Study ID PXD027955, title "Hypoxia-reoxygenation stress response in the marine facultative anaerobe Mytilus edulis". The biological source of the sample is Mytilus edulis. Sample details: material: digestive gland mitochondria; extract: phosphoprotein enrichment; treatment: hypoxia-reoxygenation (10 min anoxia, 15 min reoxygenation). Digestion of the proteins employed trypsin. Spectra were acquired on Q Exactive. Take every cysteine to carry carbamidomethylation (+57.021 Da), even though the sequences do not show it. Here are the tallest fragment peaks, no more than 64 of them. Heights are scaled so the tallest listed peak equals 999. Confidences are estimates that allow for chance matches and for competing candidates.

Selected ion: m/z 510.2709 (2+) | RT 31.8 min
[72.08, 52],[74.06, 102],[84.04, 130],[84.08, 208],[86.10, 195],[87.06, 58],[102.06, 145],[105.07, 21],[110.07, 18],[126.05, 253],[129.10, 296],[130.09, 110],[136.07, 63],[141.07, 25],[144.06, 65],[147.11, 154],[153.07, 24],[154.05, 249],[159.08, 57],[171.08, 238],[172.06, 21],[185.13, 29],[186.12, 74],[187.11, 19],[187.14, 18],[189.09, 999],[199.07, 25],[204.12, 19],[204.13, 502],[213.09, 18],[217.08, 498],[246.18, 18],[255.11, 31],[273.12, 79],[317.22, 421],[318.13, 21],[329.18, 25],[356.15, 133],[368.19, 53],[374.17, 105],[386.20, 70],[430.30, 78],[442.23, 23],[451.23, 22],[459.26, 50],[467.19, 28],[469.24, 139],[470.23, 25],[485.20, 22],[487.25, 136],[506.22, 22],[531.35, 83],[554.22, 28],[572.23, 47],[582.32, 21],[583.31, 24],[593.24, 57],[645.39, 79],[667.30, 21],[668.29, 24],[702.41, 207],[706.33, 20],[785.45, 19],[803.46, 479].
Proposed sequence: SETGNTLLGK
How sure: low
Other candidates: SETGNTILGK [low]
The I/L forms fit the peaks equally well.
Observed mass: 1018.527 Da
Peak assignments under the best match: 147.11 y1 | 204.13 y2 | 317.22 y3 | 430.30 y4 | 531.35 y5 | 645.39 y6 | 702.41 y7 | 803.46 y8 | 217.08 b2 | 318.13 b3 | 129.10 y1-H2O | 130.09 y1-NH3 | 186.12 y2-H2O | 187.11 y2-NH3 | 785.45 y8-H2O | 199.07 b2-H2O | 572.23 b6-H2O | 189.09 a2 | 141.07 internal TG-H2O | 159.08 internal TG | 255.11 internal TGN-H2O | 273.12 internal TGN | 329.18 internal NTL | 374.17 internal TGNT | 386.20 internal GNTL | 74.06 immonium T | 84.04 immonium E-H2O | 84.08 immonium K-NH3 | 86.10 immonium L/I | 87.06 immonium N | 102.06 immonium E